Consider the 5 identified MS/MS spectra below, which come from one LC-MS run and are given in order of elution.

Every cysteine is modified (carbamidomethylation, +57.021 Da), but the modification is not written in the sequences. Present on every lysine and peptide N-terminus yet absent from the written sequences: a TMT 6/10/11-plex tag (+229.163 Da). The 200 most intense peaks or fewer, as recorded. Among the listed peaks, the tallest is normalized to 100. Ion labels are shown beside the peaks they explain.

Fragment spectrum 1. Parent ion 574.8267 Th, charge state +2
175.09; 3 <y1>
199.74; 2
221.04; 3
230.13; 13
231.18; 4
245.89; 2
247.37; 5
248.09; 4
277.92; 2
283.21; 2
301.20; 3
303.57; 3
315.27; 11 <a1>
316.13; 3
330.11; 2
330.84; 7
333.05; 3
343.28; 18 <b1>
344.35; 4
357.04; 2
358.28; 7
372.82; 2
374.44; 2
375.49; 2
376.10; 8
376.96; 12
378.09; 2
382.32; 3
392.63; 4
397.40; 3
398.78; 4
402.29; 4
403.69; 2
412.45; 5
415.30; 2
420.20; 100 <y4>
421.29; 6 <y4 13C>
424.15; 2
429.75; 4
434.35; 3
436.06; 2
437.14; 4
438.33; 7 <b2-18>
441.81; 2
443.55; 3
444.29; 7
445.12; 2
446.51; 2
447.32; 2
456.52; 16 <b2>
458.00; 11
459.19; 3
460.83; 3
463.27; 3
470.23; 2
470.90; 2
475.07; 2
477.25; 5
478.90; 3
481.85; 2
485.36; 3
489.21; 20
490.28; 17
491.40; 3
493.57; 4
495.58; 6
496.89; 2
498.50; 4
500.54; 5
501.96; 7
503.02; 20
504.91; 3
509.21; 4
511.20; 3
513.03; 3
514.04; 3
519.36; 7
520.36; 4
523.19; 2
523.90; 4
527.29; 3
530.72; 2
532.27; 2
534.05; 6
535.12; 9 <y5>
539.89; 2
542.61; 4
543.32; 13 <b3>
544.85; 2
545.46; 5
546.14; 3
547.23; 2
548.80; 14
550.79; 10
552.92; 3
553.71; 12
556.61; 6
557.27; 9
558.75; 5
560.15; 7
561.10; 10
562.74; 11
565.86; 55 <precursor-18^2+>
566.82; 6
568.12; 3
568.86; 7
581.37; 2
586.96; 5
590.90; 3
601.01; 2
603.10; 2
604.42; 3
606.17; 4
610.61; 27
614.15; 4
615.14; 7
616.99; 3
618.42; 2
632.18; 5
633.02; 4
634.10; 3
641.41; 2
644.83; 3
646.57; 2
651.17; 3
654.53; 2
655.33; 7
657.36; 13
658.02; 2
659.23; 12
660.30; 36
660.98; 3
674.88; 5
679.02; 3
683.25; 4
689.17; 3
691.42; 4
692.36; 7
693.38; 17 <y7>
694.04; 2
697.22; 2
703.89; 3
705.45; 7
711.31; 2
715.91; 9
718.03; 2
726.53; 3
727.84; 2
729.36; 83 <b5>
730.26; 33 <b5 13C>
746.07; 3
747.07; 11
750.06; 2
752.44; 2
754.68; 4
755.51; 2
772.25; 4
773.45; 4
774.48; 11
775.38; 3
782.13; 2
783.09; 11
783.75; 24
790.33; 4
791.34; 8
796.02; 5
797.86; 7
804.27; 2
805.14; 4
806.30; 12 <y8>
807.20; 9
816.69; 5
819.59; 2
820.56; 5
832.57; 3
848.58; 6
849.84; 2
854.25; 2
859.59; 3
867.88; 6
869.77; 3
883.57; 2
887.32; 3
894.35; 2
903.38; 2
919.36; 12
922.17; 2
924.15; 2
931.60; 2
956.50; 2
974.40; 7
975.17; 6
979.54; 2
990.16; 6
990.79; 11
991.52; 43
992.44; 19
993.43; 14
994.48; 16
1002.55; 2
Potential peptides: {"LLSADSASR": "99%"}
Cleavages seen: 6 of 8

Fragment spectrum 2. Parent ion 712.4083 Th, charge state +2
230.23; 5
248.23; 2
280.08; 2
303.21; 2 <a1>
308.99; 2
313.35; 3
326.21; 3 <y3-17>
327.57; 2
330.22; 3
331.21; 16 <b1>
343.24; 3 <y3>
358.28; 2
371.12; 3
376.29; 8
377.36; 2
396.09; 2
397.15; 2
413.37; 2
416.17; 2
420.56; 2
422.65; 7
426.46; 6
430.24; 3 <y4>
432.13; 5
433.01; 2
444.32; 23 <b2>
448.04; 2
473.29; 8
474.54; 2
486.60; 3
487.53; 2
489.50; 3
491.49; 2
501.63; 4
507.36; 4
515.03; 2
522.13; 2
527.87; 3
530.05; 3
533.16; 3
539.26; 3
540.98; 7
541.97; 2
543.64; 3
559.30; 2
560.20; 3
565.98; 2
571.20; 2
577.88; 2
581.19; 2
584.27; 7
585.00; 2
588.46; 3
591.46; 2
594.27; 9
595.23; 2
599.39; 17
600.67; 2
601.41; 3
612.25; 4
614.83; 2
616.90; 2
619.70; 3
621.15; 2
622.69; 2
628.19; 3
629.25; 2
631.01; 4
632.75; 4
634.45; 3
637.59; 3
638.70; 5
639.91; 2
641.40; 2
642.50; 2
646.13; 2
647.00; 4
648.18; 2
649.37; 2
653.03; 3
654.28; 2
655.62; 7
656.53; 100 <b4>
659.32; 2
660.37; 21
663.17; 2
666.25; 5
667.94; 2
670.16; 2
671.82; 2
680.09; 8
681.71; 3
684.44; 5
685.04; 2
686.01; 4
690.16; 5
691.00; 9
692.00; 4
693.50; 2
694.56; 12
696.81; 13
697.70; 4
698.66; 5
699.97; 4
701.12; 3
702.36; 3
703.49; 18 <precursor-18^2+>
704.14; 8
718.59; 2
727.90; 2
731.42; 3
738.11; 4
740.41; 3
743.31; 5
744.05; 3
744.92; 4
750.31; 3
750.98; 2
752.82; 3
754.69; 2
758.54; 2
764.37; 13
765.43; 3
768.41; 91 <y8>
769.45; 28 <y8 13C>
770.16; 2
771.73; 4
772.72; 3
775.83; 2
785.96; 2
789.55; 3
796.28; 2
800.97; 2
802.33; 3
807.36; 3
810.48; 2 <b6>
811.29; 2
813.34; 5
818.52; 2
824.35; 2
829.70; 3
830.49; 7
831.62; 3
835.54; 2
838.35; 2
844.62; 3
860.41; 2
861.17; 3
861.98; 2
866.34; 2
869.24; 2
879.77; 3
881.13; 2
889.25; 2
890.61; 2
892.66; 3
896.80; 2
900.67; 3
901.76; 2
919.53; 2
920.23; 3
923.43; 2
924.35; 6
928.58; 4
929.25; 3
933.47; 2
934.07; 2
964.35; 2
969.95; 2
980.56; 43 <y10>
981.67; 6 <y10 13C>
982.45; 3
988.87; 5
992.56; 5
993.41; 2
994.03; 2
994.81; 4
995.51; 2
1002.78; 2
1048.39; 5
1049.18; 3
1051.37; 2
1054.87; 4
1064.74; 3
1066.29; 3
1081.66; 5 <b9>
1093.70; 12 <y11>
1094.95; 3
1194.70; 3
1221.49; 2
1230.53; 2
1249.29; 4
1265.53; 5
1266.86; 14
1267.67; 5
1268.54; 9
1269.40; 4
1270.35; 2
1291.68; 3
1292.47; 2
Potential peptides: {"TLPDGPLASPAR": "99%"}
Cleavages seen: 6 of 11

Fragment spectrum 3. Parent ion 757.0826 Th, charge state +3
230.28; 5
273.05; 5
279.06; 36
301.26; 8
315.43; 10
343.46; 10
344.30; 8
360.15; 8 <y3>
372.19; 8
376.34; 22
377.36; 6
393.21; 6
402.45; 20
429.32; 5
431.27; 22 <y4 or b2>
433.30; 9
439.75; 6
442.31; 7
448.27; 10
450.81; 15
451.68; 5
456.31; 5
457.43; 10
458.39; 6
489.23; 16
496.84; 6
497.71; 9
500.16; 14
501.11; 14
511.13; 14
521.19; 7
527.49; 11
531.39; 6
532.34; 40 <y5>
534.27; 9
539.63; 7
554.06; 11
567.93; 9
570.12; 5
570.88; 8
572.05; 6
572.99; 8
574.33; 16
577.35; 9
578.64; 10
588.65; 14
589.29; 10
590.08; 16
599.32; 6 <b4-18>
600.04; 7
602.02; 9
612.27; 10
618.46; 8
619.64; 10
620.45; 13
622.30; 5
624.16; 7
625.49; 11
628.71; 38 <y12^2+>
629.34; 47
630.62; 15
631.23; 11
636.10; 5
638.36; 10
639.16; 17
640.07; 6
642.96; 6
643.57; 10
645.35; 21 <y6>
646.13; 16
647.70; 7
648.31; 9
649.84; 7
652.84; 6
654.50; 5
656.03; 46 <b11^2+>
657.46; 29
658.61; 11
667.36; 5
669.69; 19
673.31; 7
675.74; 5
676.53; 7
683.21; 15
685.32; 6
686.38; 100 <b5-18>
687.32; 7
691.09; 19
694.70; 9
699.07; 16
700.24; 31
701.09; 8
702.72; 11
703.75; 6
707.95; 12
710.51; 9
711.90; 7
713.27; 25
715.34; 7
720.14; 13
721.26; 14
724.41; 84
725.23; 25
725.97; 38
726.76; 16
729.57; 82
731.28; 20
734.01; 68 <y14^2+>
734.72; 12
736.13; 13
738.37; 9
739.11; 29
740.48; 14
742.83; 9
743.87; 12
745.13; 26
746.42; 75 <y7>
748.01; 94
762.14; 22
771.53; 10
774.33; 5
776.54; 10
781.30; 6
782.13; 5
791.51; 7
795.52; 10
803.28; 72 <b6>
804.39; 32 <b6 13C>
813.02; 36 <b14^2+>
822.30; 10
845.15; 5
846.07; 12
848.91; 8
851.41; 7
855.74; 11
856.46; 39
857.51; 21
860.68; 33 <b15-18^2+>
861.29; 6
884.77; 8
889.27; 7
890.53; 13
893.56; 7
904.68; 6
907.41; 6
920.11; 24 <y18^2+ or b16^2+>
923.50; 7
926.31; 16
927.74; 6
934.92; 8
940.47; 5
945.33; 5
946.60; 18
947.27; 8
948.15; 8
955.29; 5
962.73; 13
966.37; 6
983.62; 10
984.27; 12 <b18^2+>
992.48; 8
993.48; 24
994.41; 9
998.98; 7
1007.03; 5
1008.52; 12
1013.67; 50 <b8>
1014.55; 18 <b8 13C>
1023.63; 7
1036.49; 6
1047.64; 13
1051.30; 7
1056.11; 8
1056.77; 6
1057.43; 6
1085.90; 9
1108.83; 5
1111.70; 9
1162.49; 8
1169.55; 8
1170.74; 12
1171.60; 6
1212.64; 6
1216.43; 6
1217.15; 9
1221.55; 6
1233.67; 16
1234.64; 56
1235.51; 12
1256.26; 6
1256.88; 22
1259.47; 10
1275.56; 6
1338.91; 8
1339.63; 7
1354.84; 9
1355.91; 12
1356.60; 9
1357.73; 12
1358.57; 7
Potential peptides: {"SNVSSVPLPAENVTITAGQR": "90%"}
Cleavages seen: 8 of 19

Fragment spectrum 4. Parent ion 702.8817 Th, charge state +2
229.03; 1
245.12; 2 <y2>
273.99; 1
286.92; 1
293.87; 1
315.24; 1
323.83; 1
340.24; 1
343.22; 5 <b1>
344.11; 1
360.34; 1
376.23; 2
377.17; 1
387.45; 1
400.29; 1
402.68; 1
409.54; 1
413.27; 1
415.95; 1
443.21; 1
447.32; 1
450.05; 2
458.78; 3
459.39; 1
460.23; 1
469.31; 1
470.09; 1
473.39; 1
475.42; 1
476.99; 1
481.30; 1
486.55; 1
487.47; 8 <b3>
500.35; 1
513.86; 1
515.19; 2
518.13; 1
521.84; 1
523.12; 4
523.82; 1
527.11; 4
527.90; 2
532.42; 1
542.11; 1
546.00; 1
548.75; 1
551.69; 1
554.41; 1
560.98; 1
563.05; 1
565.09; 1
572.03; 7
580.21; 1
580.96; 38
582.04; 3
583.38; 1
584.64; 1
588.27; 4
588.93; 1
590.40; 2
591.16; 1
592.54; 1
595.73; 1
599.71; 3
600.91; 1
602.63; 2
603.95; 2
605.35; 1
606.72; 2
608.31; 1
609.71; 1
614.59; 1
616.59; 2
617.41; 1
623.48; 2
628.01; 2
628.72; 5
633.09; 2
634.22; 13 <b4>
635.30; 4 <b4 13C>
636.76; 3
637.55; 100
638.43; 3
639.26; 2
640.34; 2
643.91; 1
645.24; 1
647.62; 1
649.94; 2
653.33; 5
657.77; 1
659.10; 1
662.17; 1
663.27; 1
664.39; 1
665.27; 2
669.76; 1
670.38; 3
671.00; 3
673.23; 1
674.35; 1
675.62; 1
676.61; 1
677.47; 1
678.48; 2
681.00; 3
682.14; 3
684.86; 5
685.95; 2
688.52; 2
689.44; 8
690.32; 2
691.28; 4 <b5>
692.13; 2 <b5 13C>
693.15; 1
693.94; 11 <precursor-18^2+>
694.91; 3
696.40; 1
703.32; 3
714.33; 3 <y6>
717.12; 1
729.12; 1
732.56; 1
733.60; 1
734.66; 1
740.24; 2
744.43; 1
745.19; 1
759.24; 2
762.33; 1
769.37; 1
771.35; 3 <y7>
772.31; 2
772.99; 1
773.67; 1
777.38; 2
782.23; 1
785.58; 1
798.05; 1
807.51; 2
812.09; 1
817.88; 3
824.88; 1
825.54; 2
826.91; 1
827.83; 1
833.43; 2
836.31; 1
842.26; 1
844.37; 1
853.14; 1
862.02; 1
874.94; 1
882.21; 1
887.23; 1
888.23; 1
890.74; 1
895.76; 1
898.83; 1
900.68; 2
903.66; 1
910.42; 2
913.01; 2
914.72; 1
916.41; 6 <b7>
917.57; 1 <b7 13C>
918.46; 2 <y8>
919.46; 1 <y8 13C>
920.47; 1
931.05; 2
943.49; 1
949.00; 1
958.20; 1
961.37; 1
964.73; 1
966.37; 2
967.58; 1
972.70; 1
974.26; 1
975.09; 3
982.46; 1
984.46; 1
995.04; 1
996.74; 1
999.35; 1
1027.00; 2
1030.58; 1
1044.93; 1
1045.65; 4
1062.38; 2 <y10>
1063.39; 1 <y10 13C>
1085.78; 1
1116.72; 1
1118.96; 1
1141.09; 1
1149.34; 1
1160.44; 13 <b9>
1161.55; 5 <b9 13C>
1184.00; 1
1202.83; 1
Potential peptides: {"IGSFGPQEDLL": "99%"}
Cleavages seen: 6 of 10

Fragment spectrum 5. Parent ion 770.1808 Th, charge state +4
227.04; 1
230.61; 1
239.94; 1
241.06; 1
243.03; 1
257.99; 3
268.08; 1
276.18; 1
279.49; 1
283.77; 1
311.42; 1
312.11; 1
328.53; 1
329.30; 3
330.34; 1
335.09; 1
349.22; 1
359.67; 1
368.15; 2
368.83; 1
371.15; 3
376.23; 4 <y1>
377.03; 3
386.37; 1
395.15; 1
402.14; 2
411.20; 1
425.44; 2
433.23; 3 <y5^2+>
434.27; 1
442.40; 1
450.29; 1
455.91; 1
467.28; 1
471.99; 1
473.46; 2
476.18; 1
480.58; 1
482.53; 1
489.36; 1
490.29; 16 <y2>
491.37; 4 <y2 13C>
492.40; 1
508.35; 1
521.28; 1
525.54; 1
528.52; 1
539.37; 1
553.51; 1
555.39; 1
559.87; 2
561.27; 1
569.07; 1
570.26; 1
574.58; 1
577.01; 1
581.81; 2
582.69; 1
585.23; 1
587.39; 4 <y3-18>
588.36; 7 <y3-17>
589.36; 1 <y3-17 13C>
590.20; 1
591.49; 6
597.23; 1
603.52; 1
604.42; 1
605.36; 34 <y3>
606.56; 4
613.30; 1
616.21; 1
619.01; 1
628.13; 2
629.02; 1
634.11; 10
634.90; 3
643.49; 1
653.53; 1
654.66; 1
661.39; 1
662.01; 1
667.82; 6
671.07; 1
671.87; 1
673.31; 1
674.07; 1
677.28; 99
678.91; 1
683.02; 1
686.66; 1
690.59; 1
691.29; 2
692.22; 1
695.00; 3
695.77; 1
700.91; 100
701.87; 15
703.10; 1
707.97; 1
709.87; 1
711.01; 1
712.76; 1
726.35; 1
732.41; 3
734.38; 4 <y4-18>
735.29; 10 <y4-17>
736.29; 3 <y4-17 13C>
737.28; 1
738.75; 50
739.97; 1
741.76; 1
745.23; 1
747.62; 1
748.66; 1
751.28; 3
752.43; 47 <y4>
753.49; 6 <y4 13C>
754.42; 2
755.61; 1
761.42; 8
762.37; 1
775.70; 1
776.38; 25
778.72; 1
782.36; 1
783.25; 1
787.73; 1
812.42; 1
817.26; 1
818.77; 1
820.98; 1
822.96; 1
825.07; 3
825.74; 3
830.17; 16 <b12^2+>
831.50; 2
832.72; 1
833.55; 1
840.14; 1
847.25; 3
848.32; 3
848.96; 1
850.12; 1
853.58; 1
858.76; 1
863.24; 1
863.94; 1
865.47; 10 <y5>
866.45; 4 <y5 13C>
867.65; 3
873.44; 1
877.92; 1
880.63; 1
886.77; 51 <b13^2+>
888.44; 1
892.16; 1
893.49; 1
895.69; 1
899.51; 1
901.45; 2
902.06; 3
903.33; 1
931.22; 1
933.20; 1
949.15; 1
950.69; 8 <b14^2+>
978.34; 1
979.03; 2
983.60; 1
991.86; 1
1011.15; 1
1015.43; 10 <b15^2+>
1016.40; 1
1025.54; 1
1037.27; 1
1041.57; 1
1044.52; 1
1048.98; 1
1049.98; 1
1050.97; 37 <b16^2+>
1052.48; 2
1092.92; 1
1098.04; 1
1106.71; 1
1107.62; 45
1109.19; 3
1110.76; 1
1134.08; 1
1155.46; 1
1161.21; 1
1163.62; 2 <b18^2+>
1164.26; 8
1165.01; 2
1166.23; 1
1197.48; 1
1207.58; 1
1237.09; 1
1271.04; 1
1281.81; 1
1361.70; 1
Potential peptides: {"PNLDLLEQQHQLIQEALIFDNK": "99%"}
Cleavages seen: 10 of 21

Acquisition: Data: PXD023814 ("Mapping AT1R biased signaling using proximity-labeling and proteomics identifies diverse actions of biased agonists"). The sample under study is from Homo sapiens. The sample: material: cells (streptavidin-enriched proximity-labeled proteins); genotype: doxycycline-inducible AT1R-APEX overexpression; extract: biotin-streptavidin enrichment; method: TMT multiplexed labeling, Orbitrap. The peptides result from digestion with trypsin. The method of fragmentation was CID. Expect fragment mass errors of up to 0.5 m/z.